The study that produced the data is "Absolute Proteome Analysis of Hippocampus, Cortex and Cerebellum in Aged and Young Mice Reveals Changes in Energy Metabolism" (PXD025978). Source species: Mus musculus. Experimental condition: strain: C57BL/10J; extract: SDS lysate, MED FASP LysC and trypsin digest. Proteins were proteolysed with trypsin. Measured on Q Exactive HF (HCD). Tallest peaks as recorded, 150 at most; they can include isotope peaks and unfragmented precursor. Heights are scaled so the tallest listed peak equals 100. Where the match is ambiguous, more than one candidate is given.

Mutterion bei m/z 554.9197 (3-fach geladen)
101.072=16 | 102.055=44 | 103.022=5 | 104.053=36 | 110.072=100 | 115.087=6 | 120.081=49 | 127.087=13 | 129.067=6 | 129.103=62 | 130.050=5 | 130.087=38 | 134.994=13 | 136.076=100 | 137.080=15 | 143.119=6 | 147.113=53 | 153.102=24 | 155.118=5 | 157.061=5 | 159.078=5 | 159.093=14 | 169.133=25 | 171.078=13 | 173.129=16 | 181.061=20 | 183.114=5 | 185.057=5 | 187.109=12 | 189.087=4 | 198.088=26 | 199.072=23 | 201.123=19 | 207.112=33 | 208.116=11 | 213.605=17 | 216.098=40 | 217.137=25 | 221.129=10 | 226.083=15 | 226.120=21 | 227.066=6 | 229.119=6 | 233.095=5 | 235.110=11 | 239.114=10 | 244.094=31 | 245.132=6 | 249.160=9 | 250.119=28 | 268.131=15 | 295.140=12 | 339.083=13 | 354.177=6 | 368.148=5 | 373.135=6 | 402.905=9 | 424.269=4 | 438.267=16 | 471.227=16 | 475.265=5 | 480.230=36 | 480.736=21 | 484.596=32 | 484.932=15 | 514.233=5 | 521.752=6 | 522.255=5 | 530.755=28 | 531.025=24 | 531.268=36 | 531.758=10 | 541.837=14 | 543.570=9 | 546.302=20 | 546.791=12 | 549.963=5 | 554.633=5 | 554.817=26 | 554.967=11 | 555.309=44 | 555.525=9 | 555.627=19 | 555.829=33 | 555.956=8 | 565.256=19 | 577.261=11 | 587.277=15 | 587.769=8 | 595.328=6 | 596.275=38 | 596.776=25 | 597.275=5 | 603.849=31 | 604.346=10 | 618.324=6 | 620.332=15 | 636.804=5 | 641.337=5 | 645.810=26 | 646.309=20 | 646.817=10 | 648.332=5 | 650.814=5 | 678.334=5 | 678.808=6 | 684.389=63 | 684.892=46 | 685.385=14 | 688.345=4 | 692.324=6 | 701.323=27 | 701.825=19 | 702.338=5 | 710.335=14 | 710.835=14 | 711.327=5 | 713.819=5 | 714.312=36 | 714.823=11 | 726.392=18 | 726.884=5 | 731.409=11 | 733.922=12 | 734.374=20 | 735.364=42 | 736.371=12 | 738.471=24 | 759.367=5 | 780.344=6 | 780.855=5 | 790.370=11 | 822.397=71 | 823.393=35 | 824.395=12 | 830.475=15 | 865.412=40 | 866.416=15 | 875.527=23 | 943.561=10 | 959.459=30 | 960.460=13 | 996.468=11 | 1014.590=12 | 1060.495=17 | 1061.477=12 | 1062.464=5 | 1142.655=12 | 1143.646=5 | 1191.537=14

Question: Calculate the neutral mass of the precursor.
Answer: 1661.737 Da, from (m/z − 1.00728) × 3.

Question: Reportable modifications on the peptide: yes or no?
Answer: Nope.

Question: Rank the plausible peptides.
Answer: NEEVMTHSGLWRTC
Assignment confidence: high

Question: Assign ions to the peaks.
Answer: 102.055 is immonium E; 104.053 is immonium M; 110.072 is immonium H; 159.093 is immonium W; 216.098 is a2; 226.083 is b2-18; 227.066 is b2-17; 244.094 is b2; 373.135 is b3; 471.227 is y8-18(2+); 480.230 is y8(2+); 521.752 is y9-18(2+); 522.255 is y9-18(2+) iso1; 530.755 is y9(2+); 565.256 is y4; 587.277 is y10-18(2+); 587.769 is y10-17(2+); 596.275 is y10(2+); 596.776 is y10(2+) iso1; 597.275 is y10(2+) iso2; 636.804 is y11-18(2+); 645.810 is y11(2+); 646.309 is y11(2+) iso1; 678.334 is y5; 701.323 is y12-18(2+); 701.825 is y12-18(2+) iso1; 710.335 is y12(2+); 710.835 is y12(2+) iso1; 735.364 is y6; 736.371 is y6 iso1; 822.397 is y7; 823.393 is y7 iso1; 824.395 is y7 iso2; 959.459 is y8; 960.460 is y8 iso1; 1060.495 is y9; 1191.537 is y10